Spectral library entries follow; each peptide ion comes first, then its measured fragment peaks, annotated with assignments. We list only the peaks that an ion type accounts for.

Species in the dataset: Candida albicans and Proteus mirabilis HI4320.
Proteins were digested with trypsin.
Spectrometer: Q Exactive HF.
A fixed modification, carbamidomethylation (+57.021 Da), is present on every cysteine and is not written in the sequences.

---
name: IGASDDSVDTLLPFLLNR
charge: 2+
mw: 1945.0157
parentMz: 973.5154
peakList:
  - [120.081, 4, "F immonium"]
  - [129.066, 3, "int. GA"]
  - [159.076, 3, "int. AS"]
  - [171.113, 24, "b2"]
  - [175.120, 16, "y1"]
  - [203.066, 7, "int. SD"]
  - [216.098, 5, "int. GAS"]
  - [242.149, 8, "b3"]
  - [245.128, 8, "int. PF"]
  - [272.135, 7, "y2-NH3"]
  - [274.104, 3, "int. ASD"]
  - [289.162, 9, "y2"]
  - [300.082, 6, "int. SDD-H2O"]
  - [312.154, 4, "int. DTL-H2O"]
  - [318.093, 14, "int. SDD"]
  - [329.183, 4, "b4"]
  - [330.165, 3, "int. DTL"]
  - [331.125, 5, "int. GASD"]
  - [358.211, 14, "int. LPF"]
  - [385.221, 3, "y3-NH3"]
  - [389.130, 3, "int. ASDD"]
  - [402.248, 10, "y3"]
  - [405.124, 4, "int. SDDS"]
  - [426.194, 3, "b5-H2O"]
  - [444.210, 5, "b5"]
  - [515.331, 7, "y4"]
  - [541.224, 3, "b6-H2O"]
  - [628.252, 3, "b7-H2O"]
  - [646.265, 3, "b7"]
  - [662.397, 3, "y5"]
  - [742.423, 9, "y6-NH3"]
  - [759.450, 100, "y6"]
  - [860.365, 3, "b9"]
  - [872.533, 27, "y7"]
  - [985.620, 16, "y8"]
  - [1086.665, 24, "y9"]
  - [1183.697, 3, "y10-H2O"]
  - [1201.693, 32, "y10"]
  - [1300.769, 10, "y11"]
  - [1387.799, 10, "y12"]
  - [1502.814, 4, "y13"]
  - [1503.816, 4, "y13 M+1"]
  - [1704.870, 3, "y15"]
Est. probability: 0.99

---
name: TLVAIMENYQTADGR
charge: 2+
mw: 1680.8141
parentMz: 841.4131
peakList:
  - [136.075, 20, "Y immonium"]
  - [175.118, 24, "y1"]
  - [187.144, 99, "a2"]
  - [215.139, 100, "b2"]
  - [232.139, 62, "y2"]
  - [314.207, 39, "b3"]
  - [385.246, 39, "b4"]
  - [924.408, 30, "y8"]
  - [1184.492, 33, "y10"]
  - [1297.586, 20, "y11"]
Est. probability: 0.99

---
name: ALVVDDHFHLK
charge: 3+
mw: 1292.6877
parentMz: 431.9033
peakList:
  - [120.081, 42, "F immonium"]
  - [129.102, 44, "y1-H2O"]
  - [130.086, 25, "y1-NH3"]
  - [147.113, 30, "y1"]
  - [157.134, 100, "a2"]
  - [171.149, 42, "int. VV-CO"]
  - [185.129, 25, "b2"]
  - [199.145, 9, "int. VV"]
  - [223.156, 8, "int. HL-CO"]
  - [251.151, 16, "int. HL"]
  - [260.197, 11, "y2"]
  - [285.135, 20, "int. HF"]
  - [368.120, 20, "int. DDH"]
  - [397.256, 21, "y3"]
  - [400.161, 8, "int. DHF"]
  - [515.188, 15, "int. DDHF"]
  - [544.326, 11, "y4"]
  - [911.433, 17, "y7"]
Est. probability: 0.99

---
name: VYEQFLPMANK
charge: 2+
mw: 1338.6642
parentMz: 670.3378
peakList:
  - [120.081, 42, "F immonium"]
  - [129.103, 27, "y1-H2O"]
  - [130.087, 7, "y1-NH3"]
  - [136.076, 100, "Y immonium"]
  - [147.113, 12, "y1"]
  - [158.093, 3, "int. AN-CO"]
  - [186.089, 4, "int. AN"]
  - [201.106, 6, "int. PM-CO"]
  - [229.101, 8, "int. PM"]
  - [235.144, 46, "a2"]
  - [240.099, 10, "int. EQ-H2O"]
  - [244.131, 4, "y2-NH3"]
  - [258.110, 9, "int. EQ"]
  - [261.156, 17, "y2"]
  - [263.138, 14, "b2"]
  - [265.118, 8, "int. YE-CO"]
  - [276.134, 5, "int. QF"]
  - [293.115, 6, "int. YE"]
  - [300.136, 10, "int. PMA"]
  - [332.193, 17, "y3"]
  - [387.167, 10, "int. EQF-H2O"]
  - [392.189, 5, "b3"]
  - [405.177, 5, "int. EQF"]
  - [414.181, 9, "int. PMAN"]
  - [421.172, 4, "int. YEQ"]
  - [463.238, 5, "y4"]
  - [543.261, 6, "y5-NH3"]
  - [560.287, 55, "y5"]
  - [673.367, 9, "y6"]
  - [820.439, 4, "y7"]
Est. probability: 0.99